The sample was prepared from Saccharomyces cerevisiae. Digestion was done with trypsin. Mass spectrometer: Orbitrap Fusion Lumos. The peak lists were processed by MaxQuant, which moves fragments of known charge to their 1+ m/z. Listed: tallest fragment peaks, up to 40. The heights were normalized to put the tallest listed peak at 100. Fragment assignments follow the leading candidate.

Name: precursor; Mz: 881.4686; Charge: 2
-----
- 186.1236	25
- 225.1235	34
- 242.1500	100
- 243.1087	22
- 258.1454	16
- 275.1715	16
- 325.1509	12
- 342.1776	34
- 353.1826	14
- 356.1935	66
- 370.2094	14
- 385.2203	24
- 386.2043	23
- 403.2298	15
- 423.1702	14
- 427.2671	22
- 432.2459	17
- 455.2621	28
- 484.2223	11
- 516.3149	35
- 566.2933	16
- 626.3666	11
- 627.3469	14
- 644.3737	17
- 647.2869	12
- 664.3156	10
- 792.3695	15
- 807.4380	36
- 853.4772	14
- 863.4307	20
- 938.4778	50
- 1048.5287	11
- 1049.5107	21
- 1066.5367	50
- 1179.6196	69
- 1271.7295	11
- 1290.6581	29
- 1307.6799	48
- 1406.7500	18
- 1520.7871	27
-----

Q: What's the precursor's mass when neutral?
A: 1760.923 Da [(m/z − 1.00728) × 2].

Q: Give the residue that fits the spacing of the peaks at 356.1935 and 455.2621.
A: The gap is 99.0686, which matches valine (V), residue mass 99.0684.

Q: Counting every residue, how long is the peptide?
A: 14 amino acid residues.

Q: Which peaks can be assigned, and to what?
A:
b2-17	225.1235
b2	242.1500
internal QN	243.1087
y2-17	258.1454
y2	275.1715
internal QNV	342.1776
b3	356.1935
internal QLQ	370.2094
y3-18	385.2203
y3-17	386.2043
y3	403.2298
internal QMY	423.1702
a4	427.2671
b4	455.2621
y4	516.3149
b5-17	566.2933
y5-17	627.3469
y5	644.3737
y6	807.4380
y7	938.4778
y8-17	1049.5107
y8	1066.5367
y9	1179.6196
y10-17	1290.6581
y10	1307.6799
y11	1406.7500
y12	1520.7871

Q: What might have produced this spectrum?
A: LQNVQLQMYQLQQK, 0.99

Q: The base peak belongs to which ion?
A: m/z 242.1500 is labelled b2, which refers to the first 2 residues (LQ), charge 1+.

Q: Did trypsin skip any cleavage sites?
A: None.